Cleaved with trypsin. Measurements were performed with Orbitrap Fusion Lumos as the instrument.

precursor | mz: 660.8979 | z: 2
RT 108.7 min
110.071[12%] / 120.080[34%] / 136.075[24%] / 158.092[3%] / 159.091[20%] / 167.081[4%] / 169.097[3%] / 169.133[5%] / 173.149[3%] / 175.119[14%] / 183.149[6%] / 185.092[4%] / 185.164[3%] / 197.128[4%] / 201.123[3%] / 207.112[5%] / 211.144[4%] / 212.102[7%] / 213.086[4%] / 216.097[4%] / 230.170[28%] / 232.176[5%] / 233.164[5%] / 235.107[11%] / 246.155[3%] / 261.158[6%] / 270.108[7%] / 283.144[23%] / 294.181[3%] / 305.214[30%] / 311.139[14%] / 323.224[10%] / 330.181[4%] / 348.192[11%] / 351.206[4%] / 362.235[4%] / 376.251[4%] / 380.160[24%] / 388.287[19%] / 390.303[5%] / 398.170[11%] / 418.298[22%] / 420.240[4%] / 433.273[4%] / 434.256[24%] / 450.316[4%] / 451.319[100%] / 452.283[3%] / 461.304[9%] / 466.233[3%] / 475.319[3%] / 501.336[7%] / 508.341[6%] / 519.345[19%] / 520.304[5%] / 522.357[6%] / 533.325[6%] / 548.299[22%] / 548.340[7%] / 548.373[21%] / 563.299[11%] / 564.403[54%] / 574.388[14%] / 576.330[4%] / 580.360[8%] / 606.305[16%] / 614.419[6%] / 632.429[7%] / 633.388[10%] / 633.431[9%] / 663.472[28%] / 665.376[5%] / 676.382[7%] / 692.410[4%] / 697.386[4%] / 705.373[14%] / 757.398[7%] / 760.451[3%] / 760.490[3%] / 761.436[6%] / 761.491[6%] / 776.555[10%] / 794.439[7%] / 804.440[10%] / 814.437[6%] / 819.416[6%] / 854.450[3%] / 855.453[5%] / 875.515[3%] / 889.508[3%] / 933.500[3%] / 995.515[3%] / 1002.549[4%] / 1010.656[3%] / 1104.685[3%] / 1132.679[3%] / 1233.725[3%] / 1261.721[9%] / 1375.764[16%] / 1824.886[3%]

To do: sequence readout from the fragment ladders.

The precursor at m/z 660.8979 with charge 2+ has a neutral mass of 1319.781 Da.

y series, read from the C-terminus, starting from water plus a proton (19.018):
y1 451.319: +432.301 = K(+304.21)
y2 564.403: +113.084 = L/I
y3 663.472: +99.069 = V
y4 776.555: +113.083 = L/I
y6 1010.656: +234.101 = maybe A + Y, or F + S, or H + P; order not shown
MH+ exceeds the last y ion by 310.13, corresponding to maybe F + Y; order not shown

b ladder (N-terminus first), start = proton (1.007):
b2 311.139: +310.132 = maybe F + Y; order not shown
b3 398.170: +87.031 = S
b ion 757.398: +359.228 = a gap, left open
Last b ion to MH+ minus water: 545.38 = maybe K(+304.21) + L/I; order not shown

The complement of y 776.555 lies 147.07 from b 398.170: F

That gives [310.132 Da]SFLVLK(tmtpro); these steps do not settle the rest. Each L may be isoleucine.

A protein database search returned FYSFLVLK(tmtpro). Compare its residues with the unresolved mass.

FY weighs 310.132, for the gap of 310.132.
Whole peptide: calculated 1319.781 Da, measured 1319.781.

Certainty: 0.99
Matched peaks: 120.080 = imm. F, 136.075 = imm. Y, 283.144 = a2, 305.214 = intact tag, 311.139 = b2, 330.181 = int. SFL-H2O, 348.192 = int. SFL, 380.160 = b3-H2O, 398.170 = b3, 451.319 = y1, 564.403 = y2, 663.472 = y3, 757.398 = b6, 776.555 = y4, 1010.656 = y6